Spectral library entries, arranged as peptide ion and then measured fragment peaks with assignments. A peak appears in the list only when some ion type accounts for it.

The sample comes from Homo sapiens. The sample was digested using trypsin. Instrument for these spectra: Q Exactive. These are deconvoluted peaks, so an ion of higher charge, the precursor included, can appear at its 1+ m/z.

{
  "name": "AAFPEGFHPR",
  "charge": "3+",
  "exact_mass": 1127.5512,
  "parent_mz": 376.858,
  "mzs": [110.071, 115.086, 120.081, 143.081, 175.118, 177.102, 199.107, 205.097, 227.102, 272.170, 409.230, 556.296, 568.248, 613.318, 724.351, 742.361, 839.412, 986.479],
  "intensities": [0.082, 0.187, 1.000, 0.094, 0.115, 0.025, 0.117, 0.027, 0.064, 0.040, 0.059, 0.036, 0.028, 0.333, 0.039, 0.171, 0.611, 0.033],
  "ion": ["imm H", "a2", "imm F", "b2", "y1", "internal GF-28", "internal PE-28", "internal GF", "internal PE", "y2", "y3", "y4", "internal PEGFH", "y5", "y6-18", "y6", "y7", "y8"]
}
ID confidence: 99%

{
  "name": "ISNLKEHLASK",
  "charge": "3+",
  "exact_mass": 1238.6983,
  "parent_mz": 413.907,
  "mzs": [102.055, 110.071, 129.102, 130.086, 147.112, 173.128, 201.123, 234.144, 812.463, 925.544, 1039.587, 1126.619],
  "intensities": [0.103, 0.392, 0.978, 0.228, 0.305, 0.138, 0.114, 0.124, 0.178, 0.198, 0.190, 1.000],
  "ion": ["imm E", "imm H", "y1-18", "y1-17", "y1", "a2", "b2", "y2", "y7", "y8", "y9", "y10"]
}
ID confidence: 99%

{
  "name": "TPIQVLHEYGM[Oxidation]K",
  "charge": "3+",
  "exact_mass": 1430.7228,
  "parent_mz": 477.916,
  "mzs": [102.055, 110.071, 129.102, 130.086, 136.075, 147.112, 171.112, 183.148, 199.107, 211.144, 242.149, 450.234, 551.771, 579.275, 780.330, 893.416, 928.484, 992.482, 1103.521, 1120.540, 1169.626, 1233.625, 1266.679, 1330.677],
  "intensities": [0.100, 0.369, 0.406, 0.165, 0.254, 0.243, 0.291, 0.424, 0.145, 0.136, 0.100, 0.109, 0.169, 0.112, 0.242, 0.212, 0.134, 0.148, 0.414, 0.411, 0.201, 0.440, 0.363, 1.000],
  "ion": ["imm E", "imm H", "y1-18", "y1-17", "imm Y", "y1", "a2", "internal PI-28", "b2", "internal PI", "internal IQ", "y4-64", "y9-18^2", "y5-64", "y6", "y7", "y8-64", "y8", "y9-17", "y9", "y10-64", "y10", "y11-64", "y11"]
}
ID confidence: 99%

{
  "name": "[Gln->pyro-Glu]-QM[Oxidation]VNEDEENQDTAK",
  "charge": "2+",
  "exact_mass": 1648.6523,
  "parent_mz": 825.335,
  "mzs": [129.102, 130.085, 147.112, 195.076, 214.117, 216.098, 218.150, 226.082, 244.093, 259.074, 319.198, 330.147, 358.142, 434.223, 472.180, 562.278, 601.224, 676.325, 805.369, 916.394, 917.386, 934.404, 1031.418, 1049.430, 1160.459, 1178.476, 1275.480, 1292.531],
  "intensities": [0.150, 0.151, 0.291, 0.290, 0.189, 0.090, 0.219, 0.084, 0.139, 0.473, 0.058, 0.070, 0.198, 0.427, 0.270, 0.154, 0.401, 0.246, 0.172, 0.120, 0.109, 0.609, 0.158, 1.000, 0.286, 0.466, 0.068, 0.168],
  "ion": ["y1-18", "y1-17", "y1", "b2-64", "internal VN", "internal NE-28", "y2", "internal NE-18", "internal NE", "b2", "y3", "a3", "b3", "y4", "b4", "y5", "b5", "y6", "y7", "y8-18", "y8-17", "y8", "y9-18", "y9", "y10-18", "y10", "y11-17", "y11"]
}
ID confidence: 99%

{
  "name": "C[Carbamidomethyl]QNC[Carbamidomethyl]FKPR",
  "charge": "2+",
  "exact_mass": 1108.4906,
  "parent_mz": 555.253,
  "mzs": [133.043, 175.118, 272.171, 400.266, 403.137, 466.723, 546.243, 546.736, 547.332, 707.363, 804.379, 821.407],
  "intensities": [0.536, 0.548, 0.451, 0.398, 0.218, 0.242, 0.306, 0.705, 0.256, 0.312, 0.154, 1.000],
  "ion": ["a1", "y1", "y2", "y3", "b3", "y7-17^2", "prec-18^2", "prec-17^2", "y4", "y5", "y6-17", "y6"]
}
ID confidence: 99%